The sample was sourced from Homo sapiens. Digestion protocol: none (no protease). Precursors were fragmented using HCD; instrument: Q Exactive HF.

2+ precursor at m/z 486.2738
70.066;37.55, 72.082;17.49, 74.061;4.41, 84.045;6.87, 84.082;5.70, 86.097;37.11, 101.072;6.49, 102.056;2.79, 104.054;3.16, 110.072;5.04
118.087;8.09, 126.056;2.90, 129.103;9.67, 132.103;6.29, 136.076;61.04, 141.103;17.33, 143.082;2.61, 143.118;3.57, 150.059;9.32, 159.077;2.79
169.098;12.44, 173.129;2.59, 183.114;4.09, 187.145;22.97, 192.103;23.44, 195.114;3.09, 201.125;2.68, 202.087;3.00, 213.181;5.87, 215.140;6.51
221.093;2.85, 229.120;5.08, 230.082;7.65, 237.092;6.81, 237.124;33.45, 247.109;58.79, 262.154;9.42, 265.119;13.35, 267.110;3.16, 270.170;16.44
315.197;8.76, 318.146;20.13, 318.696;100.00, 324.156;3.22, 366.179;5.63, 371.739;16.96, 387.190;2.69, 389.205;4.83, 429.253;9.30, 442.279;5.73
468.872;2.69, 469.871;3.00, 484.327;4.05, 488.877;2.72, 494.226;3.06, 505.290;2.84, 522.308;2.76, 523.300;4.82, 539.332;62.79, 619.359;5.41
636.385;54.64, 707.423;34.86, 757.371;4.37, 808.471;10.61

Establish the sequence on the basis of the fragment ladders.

The precursor's neutral mass is 970.533 Da, given m/z 486.2738 and charge 2+.

The y series goes from the C-terminus, and its starting value is water plus a proton (19.018):
y1 132.103: +113.085 = L/I
y(n) 442.279: +310.176 = a gap, not read here
y(n) 539.332: +97.053 = P
y(n) 636.385: +97.053 = P
y(n) 707.423: +71.038 = A
y(n) 808.471: +101.048 = T
The last y ion falls 163.07 short of MH+, which corresponds to Y

Partial sequence: YTAPP<310.176>L. L = Leu or Ile.

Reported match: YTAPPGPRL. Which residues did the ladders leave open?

310.176 = GPR (calculated 310.175)
Its calculated mass is 970.524 Da, and the precursor gives 970.533.

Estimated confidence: 99%
Labelled peaks: 70.066 -> P immonium | 74.061 -> T immonium | 86.097 -> L/I immonium | 132.103 -> y1 | 136.076 -> Y immonium | 141.103 -> int AP-CO | 169.098 -> int AP | 195.114 -> int PP | 237.124 -> a2 | 247.109 -> b2-H2O | 265.119 -> b2 | 270.170 -> y5++ | 318.146 -> b3-H2O | 318.696 -> y6++ | 442.279 -> y4 | 505.290 -> int PPGPR | 522.308 -> y5-NH3 | 539.332 -> y5 | 619.359 -> y6-NH3 | 636.385 -> y6 | 707.423 -> y7 | 808.471 -> y8